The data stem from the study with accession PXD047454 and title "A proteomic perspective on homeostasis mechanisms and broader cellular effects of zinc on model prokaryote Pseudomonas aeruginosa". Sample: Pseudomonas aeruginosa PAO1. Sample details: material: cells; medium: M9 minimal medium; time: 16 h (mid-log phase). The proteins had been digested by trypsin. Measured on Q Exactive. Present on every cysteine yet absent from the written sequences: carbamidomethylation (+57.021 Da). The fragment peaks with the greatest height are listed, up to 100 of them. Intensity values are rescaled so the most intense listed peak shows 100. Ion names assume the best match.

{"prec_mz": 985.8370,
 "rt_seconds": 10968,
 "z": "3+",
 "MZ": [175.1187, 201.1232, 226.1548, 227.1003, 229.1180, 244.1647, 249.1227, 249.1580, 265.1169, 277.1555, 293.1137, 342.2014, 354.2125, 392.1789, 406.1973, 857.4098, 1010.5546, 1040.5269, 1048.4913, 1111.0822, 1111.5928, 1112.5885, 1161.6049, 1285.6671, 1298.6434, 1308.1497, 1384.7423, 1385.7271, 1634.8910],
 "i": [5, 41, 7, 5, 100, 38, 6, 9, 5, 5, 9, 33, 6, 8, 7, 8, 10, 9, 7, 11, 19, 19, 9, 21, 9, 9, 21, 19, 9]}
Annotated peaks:
| m/z | ion |
|---|---|
| 244.1647 | y2 |
| 1010.5546 | y9 |
| 1285.6671 | y12 |
| 1384.7423 | y13 |
| 1634.8910 | y15 |
| 1111.0822 | y20 2+ |
| 1161.6049 | y21 2+ |
| 229.1180 | b2 |
| 342.2014 | b3 |
| 226.1548 | y2-H2O |
| 354.2125 | y3-H2O |
| 1298.6434 | y23-H2O 2+ |
| 201.1232 | a2 |
| 249.1580 | internal-IY-CO |
| 265.1169 | internal-YE-CO |
| 277.1555 | internal-IY |
| 293.1137 | internal-YE |
| 406.1973 | internal-EIY |
| 1111.5928 | y20 2+ 13C |
Candidates:
* VEIYETPFDNLHIVTSSPELADLQPK (prob. 90%)
Modified residues: none
Monoisotopic mass: 2954.4913 Da
Explained intensity: 80%
Bonds covered: 9 of 25
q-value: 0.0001
Order taken from the database: V1-E2, Y4-E5, P7-L11, H12-I13, T15-S17, P18-Q24, P25-K26